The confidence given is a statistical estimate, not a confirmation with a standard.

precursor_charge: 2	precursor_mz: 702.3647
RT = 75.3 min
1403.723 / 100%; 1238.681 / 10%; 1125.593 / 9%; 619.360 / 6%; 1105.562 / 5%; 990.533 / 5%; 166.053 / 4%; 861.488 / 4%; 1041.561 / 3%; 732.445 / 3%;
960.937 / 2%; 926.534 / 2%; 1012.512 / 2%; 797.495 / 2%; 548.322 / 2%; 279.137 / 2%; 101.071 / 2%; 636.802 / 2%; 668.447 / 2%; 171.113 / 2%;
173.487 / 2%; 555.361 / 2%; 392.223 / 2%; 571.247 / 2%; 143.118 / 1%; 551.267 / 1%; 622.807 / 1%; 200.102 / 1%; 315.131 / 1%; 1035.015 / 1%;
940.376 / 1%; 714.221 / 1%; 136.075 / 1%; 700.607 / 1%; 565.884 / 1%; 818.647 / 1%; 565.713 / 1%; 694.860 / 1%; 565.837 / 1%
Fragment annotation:
- Imm-Q, 101.071
- a2, 143.118
- y1, 166.053
- b2, 171.113
- y2, 279.137
- int AQD, 315.131
- y3, 392.223
- y4, 548.322
- y5-CH4SO, 555.361
- y5, 619.360
- y6-CH4SO, 668.447
- y6, 732.445
- y7, 861.488
- y8-CH4SO, 926.534
- y8, 990.533
- b9, 1012.512
- y9-CH4SO, 1041.561
- y9, 1105.562
- b10, 1125.593
- b11, 1238.681
- parent, 1403.723
Rank 1: VAQDEEIARLLM[Oxidation]
ID confidence: very strong
Modifications: oxidation on M12; Chemical formula: C59H102N16O21S; Calculated mass: 1402.7126 Da; Mass error: +1.6 ppm; Share of listed intensity explained: 87%; Backbone bonds with an ion: 10 of 11

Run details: The sample originates from Homo sapiens. Experimental condition: run type: fraction series; strain: SK-N-MC expressing HLA-A*02:01; material: cells; health: Ewing sarcoma; treatment: untreated; extract: HLA class I peptides (bb7.2 immunoprecipitation); fraction: 4. These peptides were analyzed without prior protease digestion. Measured on Orbitrap Fusion.